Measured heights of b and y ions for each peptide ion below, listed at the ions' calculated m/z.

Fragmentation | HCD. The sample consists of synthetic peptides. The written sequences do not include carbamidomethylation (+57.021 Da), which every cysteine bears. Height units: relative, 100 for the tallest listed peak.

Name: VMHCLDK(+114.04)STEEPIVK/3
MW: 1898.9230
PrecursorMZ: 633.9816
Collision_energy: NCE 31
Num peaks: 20
147.113 47 y1
246.181 50 y2
368.175 41 b3
408.229 12 y7^2
456.318 91 y4
499.731 27 b7^2
528.206 30 b4
543.247 30 b8^2
572.814 19 y9^2
585.361 35 y5
641.290 37 b5
714.403 69 y6
722.813 15 b11^2
756.317 52 b6
766.885 8 y12^2
815.451 100 y7
835.414 52 y13^2
900.935 27 y14^2
902.483 94 y8
998.455 11 b7

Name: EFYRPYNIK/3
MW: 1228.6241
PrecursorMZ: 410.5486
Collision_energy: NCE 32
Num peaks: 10
147.113 73 y1
260.197 24 y2
317.682 12 y5^2
347.171 2 b5^2
374.240 26 y3
395.732 98 y6^2
477.264 100 y7^2
537.303 20 y4
550.798 8 y8^2
634.356 51 y5

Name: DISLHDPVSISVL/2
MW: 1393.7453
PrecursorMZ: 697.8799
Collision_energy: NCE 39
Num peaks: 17
132.102 12 y1
229.118 19 b2
231.170 20 y2
316.150 13 b3
318.202 2 y3
341.164 1 b6^2
389.690 3 b7^2
429.234 2 b4
439.224 1 b8^2
482.740 3 b9^2
566.293 33 b5
681.320 100 b6
778.373 14 b7
877.441 32 b8
964.473 18 b9
1077.557 2 b10
1164.589 3 b11

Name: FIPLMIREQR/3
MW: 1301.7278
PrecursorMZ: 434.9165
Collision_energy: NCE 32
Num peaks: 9
175.119 5 y1
261.160 3 b2
303.178 12 y2
351.206 1 y5^2
416.727 12 y6^2
432.220 2 y3
473.269 21 y7^2
521.795 100 y8^2
578.337 1 y9^2

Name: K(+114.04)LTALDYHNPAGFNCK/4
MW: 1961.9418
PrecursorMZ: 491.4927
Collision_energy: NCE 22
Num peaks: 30
147.113 1 y1
229.142 1 b3^2
284.631 2 y4^2
307.143 2 y2
313.142 2 y5^2
356.229 7 b2
390.868 1 b9^3
397.187 2 y7^2
421.186 7 y3
457.277 5 b3
479.219 2 y12^3
522.738 2 y9^2
528.314 17 b4
528.777 3 b8^2
536.581 1 y14^3
568.255 5 y4
585.799 100 b9^2
604.269 8 y10^2
625.276 65 y5
634.325 10 b10^2
641.398 1 b5
661.783 31 y11^2
669.844 3 b11^2
696.313 2 y6
698.354 5 b12^2
718.325 20 y12^2
753.843 13 y13^2
793.366 4 y7
804.367 3 y14^2
907.409 2 y8

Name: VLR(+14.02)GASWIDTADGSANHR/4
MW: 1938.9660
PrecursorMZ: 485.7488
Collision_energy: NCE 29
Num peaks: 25
175.119 9 y1
213.160 3 b2
312.178 5 y2
321.159 15 y6^2
378.673 14 y7^2
383.277 2 b3
392.727 11 b7^2
414.191 34 y8^2
426.221 10 y3
449.269 1 b8^2
464.715 30 y9^2
497.258 15 y4
511.335 10 b5
522.229 74 y10^2
578.771 17 y11^2
584.290 14 y5
598.367 33 b6
641.311 46 y6
756.338 42 y7
784.446 100 b7
827.375 25 y8
897.531 4 b8
928.423 4 y9
1012.557 3 b9
1043.450 4 y10

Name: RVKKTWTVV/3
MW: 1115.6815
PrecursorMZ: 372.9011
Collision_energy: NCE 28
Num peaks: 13
118.086 99 y1
217.155 7 y2
256.177 4 b2
256.687 2 b4^2
307.211 2 b5^2
384.272 10 b3
400.250 19 b6^2
450.774 100 b7^2
500.309 74 b8^2
512.367 9 b4
613.414 11 b5
799.494 25 b6
900.541 4 b7

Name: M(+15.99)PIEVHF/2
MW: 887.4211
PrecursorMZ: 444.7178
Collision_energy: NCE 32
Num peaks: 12
166.086 32 y1
245.095 11 b2
303.145 100 y2
358.180 9 b3
362.178 3 b6^2
371.200 36 y6^2
402.214 32 y3
487.222 11 b4
531.256 31 y4
586.291 16 b5
644.340 31 y5
741.393 34 y6

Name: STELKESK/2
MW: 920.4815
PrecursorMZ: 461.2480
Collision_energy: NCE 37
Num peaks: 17
147.113 38 y1
189.087 58 b2
234.145 100 y2
246.145 2 y4^2
302.687 6 y5^2
318.130 27 b3
363.187 64 y3
367.208 5 y6^2
417.732 26 y7^2
431.214 5 b4
491.282 68 y4
559.309 10 b5
604.366 85 y5
688.351 12 b6
733.409 65 y6
775.383 4 b7
834.457 9 y7

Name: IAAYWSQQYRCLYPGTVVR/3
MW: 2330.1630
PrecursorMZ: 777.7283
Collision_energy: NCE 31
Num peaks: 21
175.119 9 y1
185.128 59 b2
256.166 39 b3
314.692 12 y6^2
419.229 2 b4
531.325 4 y5
605.308 2 b5
610.832 8 y10^2
628.378 52 y6
692.364 8 y11^2
756.393 11 y12^2
791.441 12 y7
820.422 15 y13^2
863.938 75 y14^2
904.525 2 y8
948.457 8 b8
956.978 100 y15^2
1038.510 48 y16^2
1064.556 2 y9
1074.028 72 y17^2
1109.547 38 y18^2

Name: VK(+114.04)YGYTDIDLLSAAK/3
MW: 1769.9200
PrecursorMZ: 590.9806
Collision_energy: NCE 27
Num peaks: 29
147.113 4 y1
218.150 5 y2
289.187 6 y3
301.697 1 y6^2
342.214 11 b2
363.184 1 b5^2
376.219 25 y4
413.708 4 b6^2
415.753 4 y8^2
471.222 9 b7^2
489.303 34 y5
505.277 6 b3
523.790 1 y10^2
527.764 1 b8^2
562.298 5 b4
585.277 6 b9^2
602.387 30 y6
641.819 1 b10^2
715.364 1 y13^2
717.414 100 y7
725.362 24 b5
826.409 8 b6
830.498 18 y8
941.436 49 b7
945.525 17 y9
1046.573 3 y10
1054.520 2 b8
1169.547 9 b9
1282.631 2 b10

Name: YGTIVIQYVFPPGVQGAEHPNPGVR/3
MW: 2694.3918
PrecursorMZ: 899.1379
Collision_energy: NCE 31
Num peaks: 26
175.119 6 y1
221.092 2 b2
322.140 10 b3
428.262 5 y4
435.224 5 b4
534.292 7 b5
542.305 1 y5
639.357 14 y6
647.376 1 b6
659.337 4 y13^2
707.863 11 y14^2
756.389 100 y15^2
776.416 8 y7
829.924 13 y16^2
879.458 3 y17^2
905.459 2 y8
938.498 2 b8
960.989 3 y18^2
1025.019 2 y19^2
1033.517 5 y10
1081.561 2 y20^2
1161.576 7 y11
1317.666 3 y13
1414.719 13 y14
1511.771 17 y15
1658.840 2 y16